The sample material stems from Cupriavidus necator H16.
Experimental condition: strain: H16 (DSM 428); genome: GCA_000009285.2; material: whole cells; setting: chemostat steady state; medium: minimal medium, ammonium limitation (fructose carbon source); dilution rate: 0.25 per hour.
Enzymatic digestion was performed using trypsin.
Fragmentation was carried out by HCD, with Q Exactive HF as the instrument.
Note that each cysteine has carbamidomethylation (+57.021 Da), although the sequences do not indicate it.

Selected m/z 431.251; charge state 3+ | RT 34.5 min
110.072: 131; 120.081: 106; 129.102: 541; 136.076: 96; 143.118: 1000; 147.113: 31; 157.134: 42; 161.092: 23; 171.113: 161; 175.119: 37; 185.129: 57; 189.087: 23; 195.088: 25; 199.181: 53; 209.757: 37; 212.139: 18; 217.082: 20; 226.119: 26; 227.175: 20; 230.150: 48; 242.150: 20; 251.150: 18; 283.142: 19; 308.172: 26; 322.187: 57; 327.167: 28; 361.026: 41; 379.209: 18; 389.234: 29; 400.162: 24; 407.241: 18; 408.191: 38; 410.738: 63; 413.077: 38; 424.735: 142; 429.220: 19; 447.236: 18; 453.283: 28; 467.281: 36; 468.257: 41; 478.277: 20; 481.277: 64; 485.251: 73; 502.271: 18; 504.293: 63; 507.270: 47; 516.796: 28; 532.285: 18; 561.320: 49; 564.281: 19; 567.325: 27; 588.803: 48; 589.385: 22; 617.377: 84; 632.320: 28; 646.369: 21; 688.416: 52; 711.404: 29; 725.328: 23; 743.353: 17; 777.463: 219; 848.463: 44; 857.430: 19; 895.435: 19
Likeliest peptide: GIDTKPLVGHLAA
Assignment confidence: confident
Modified residues: none; Monoisotopic mass: 1290.7296 Da; Matched intensity: 53%; Backbone bonds with an ion: 6 of 12; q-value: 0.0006; Neutral mass: 1290.731 Da; Specificity: one end was not made by the enzyme; Order taken from the database: G1-I2, D3-T4, P6-L7, G9-L11
Peak annotations: 143.12 -> a2, 777.46 -> y8, 171.11 -> b2, 110.07 -> Imm-H, 617.38 -> int(PLVGHL), 504.29 -> int(PLVGH), 322.19 -> int(HLA), 185.13 -> int(LA), 561.32 -> y11++, 230.15 -> int(TK), 157.13 -> int(LA-CO), 468.26 -> y5, 389.23 -> y8++, 453.28 -> y9++, 567.33 -> y6, 308.17 -> int(GHL), 195.09 -> int(GH), 189.09 -> int(DT-CO), 161.09 -> y2, 646.37 -> p++, 217.08 -> int(DT), 212.14 -> int(TK-H2O), 379.21 -> int(GHLA), 407.24 -> int(LVGH), 251.15 -> int(HL)